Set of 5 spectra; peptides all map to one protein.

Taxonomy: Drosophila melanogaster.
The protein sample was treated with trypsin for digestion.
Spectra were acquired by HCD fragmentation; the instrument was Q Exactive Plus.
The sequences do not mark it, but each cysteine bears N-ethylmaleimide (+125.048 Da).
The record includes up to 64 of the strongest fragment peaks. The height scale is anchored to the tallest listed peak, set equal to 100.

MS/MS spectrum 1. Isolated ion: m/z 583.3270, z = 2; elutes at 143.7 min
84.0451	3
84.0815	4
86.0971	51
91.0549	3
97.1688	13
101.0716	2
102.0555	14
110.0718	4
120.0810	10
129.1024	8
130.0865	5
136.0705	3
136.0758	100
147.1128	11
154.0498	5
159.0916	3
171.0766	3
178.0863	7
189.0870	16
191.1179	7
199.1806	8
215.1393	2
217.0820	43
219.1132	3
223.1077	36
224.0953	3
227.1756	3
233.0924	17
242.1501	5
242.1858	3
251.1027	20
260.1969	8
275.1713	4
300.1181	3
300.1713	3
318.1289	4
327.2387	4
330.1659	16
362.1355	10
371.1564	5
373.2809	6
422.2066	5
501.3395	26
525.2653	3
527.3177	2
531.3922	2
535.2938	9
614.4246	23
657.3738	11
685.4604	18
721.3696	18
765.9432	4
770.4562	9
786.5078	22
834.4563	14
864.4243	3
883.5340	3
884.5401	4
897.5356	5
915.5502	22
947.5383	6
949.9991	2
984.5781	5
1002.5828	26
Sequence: YSETAIGALLK
Estimated probability: 99%
Peak identities:
mz,ion
136.08,Imm-Y
86.10,Imm-L/I
223.11,a2
1002.58,y10
501.34,y5
614.42,y6
786.51,y8
915.55,y9
251.10,b2
685.46,y7
233.09,b2-H2O
102.06,Imm-E
147.11,y1
362.14,b3-H2O
260.20,y2
199.18,internal-LL-CO
129.10,y1-H2O
373.28,y3
130.09,y1-NH3
897.54,y9-H2O
242.15,internal-AIG
984.58,y10-H2O
84.08,Imm-K-NH3
318.13,internal-SET
84.05,Imm-E-H2O
300.12,internal-SET-H2O
242.19,y2-H2O
227.18,internal-LL
Probably mixed in: SEILWLM(ox)GAK, charge 2, m/z 582.31; its peaks: b2 217.08, y3 275.17, b3 330.17, y4 422.21, y5 535.29, y6 721.37, y7 834.46, y8 947.54

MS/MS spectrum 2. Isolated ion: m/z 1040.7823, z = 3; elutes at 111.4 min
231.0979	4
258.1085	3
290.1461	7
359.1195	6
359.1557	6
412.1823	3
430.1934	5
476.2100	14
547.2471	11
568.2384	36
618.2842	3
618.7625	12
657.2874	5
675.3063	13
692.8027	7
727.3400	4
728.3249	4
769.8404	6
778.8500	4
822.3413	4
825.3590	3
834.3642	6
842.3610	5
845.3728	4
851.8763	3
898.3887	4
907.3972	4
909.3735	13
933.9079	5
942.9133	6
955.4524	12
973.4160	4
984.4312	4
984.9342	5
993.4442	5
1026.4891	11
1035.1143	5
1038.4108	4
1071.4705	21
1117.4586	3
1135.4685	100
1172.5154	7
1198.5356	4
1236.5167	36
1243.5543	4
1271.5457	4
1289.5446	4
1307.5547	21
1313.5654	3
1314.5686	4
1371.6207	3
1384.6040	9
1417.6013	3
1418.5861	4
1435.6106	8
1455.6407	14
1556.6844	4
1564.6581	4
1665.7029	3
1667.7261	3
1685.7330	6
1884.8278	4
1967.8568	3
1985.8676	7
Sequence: SPHIEYDIAGDDAATEQATPESM(ox)GAAGEDR
Estimated probability: 99%
Peak identities:
mz,ion
1135.47,y11
568.24,y11²⁺
1236.52,y12
1071.47,y11-CH4SO
1307.55,y13
1455.64,b14
476.21,y4
675.31,y7
909.37,y9
618.76,y12²⁺
955.45,b8
1026.49,b9
547.25,y5
1384.60,b13
1435.61,y14
1985.87,b19
290.15,y2
692.80,b13²⁺
1172.52,y12-CH4SO
359.12,internal-AGDD
1685.73,b16
942.91,b18²⁺
834.36,b16-H2O²⁺
769.84,b15-H2O²⁺
359.16,internal-TEQ
657.29,b12²⁺
1035.11,precursor-NH3³⁺
984.93,b19-NH3²⁺
842.36,b7
430.19,internal-ATEQ
933.91,b18-H2O²⁺
993.44,b19²⁺
907.40,b17²⁺
1564.66,y15
1198.54,b11
1556.68,b15
727.34,b6
1884.83,b18
822.34,y8
1243.55,y13-CH4SO
1314.57,b12+i
845.37,y9-CH4SO
231.10,internal-TE
1289.54,y13-H2O
1418.59,y14-NH3
778.85,b15²⁺
728.32,b14²⁺
1038.41,y10
898.39,b17-H2O²⁺
984.43,b19-H2O²⁺
258.11,internal-EQ
1667.73,b16-H2O
1313.57,b12
1117.46,y11-H2O
1967.86,b19-H2O
1665.70,y16
1371.62,y14-CH4SO
618.28,y6
1417.60,y14-H2O

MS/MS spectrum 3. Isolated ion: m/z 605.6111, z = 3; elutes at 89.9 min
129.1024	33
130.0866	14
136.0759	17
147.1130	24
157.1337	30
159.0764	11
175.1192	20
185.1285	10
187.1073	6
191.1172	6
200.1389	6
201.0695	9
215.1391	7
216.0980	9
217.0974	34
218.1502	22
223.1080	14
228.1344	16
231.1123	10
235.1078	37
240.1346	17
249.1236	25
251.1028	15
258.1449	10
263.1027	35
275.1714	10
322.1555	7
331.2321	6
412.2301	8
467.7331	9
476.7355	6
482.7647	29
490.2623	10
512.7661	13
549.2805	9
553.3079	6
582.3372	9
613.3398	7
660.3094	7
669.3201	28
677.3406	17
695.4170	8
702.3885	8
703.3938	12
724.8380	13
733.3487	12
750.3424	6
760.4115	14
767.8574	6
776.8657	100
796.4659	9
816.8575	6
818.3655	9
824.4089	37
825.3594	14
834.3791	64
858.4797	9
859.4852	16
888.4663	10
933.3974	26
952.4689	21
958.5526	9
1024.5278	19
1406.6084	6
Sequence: FDSQEEDERNSFLAK
Estimated probability: 99%
Peak identities:
mz,ion
776.87,y13²⁺
834.38,y14²⁺
235.11,a2
263.10,b2
129.10,y1-H2O
482.76,y8²⁺
669.32,y11²⁺
147.11,y1
218.15,y2
130.09,y1-NH3
724.84,y12-NH3²⁺
733.35,y12²⁺
660.31,y11-H2O²⁺
331.23,y3
767.86,y13-H2O²⁺
200.14,y2-H2O

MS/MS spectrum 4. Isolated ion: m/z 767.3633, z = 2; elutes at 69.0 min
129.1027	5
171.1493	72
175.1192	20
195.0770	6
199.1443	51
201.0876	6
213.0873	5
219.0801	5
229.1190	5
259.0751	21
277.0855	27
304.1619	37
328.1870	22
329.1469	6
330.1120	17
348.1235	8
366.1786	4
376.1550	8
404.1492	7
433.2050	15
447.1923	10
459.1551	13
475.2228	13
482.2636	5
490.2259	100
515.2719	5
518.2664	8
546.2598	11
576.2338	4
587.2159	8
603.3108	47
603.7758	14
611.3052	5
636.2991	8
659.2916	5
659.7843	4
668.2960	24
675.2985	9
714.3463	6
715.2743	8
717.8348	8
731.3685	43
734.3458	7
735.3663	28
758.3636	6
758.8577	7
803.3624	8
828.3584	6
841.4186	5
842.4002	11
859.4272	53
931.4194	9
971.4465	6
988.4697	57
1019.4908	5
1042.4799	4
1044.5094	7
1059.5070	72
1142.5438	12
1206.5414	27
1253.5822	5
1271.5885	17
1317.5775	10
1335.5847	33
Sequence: VVEM(ox)AEQQLGEER
Estimated probability: 99%
Peak identities:
mz,ion
490.23,y4
171.15,a2
1059.51,y9
988.47,y8
859.43,y7
199.14,b2
603.31,y5
731.37,y6
304.16,y2
1335.58,y11
735.37,precursor-CH4SO²⁺
1206.54,y10
277.09,internal-EM(ox)
668.30,y11²⁺
328.19,b3
259.08,internal-EM(ox)-H2O
175.12,y1
330.11,internal-EM(ox)A-H2O
1271.59,y11-CH4SO
433.21,y3
603.78,y10²⁺
475.22,b4
1142.54,y10-CH4SO
842.40,y7-NH3
546.26,b5
447.19,internal-VEM(ox)A
1317.58,y11-H2O
675.30,b6
931.42,b8
348.12,internal-EM(ox)A
518.27,a5
803.36,b7
376.16,internal-VEM(ox)
636.30,y11-CH4SO²⁺
717.83,y12²⁺
1044.51,b9
758.86,precursor-NH3²⁺
971.45,y8-NH3
329.15,internal-AEQ
714.35,y6-NH3
201.09,internal-AE
758.36,precursor-H2O²⁺
229.12,internal-VE
611.31,b6-CH4SO
482.26,b5-CH4SO
659.29,y11-H2O²⁺
219.08,internal-M(ox)A
841.42,y7-H2O
1042.48,y9-NH3
659.78,y11-NH3²⁺

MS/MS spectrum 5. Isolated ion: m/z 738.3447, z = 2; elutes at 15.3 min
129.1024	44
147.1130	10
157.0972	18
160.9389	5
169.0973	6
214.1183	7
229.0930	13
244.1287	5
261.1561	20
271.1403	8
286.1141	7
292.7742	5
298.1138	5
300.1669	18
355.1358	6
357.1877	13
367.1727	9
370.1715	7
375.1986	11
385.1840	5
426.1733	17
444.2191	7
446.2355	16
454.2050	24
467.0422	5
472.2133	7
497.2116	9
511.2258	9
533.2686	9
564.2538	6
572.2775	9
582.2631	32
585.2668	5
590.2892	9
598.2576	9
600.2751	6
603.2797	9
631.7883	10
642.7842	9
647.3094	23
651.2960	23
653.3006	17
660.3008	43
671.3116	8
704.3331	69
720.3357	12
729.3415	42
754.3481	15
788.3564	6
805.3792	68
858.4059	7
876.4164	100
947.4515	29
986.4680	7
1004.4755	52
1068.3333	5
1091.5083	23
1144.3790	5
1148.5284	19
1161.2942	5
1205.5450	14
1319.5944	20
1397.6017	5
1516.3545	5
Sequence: GVGGGGSGAATGGGSANNK
Estimated probability: 99%
Peak identities:
mz,ion
876.42,y10
704.33,y8
805.38,y9
1004.48,y12
129.10,a2
660.30,y17²⁺
729.34,precursor-H2O²⁺
582.26,b9-H2O
947.45,y11
454.21,b7-H2O
1091.51,y13
651.30,y17-H2O²⁺
647.31,y7
261.16,y2
1319.59,y17
1148.53,y14
157.10,b2
653.30,b10-H2O
446.24,y4
754.35,b11-H2O
1205.55,y15
229.09,internal-NN
357.19,y3-H2O
375.20,y3
631.79,y16²⁺
147.11,y1
533.27,y5
603.28,y15²⁺
590.29,y6
572.28,y6-H2O
511.23,b8-H2O
367.17,b6-H2O
671.31,b10
271.14,b4
986.47,y12-H2O
214.12,b3
858.41,y10-H2O
472.21,b7
444.22,a7
600.28,b9
788.36,y9-NH3
385.18,b6
244.13,y2-NH3

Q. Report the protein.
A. C11.1, isoform A (c11.1, Q9W350).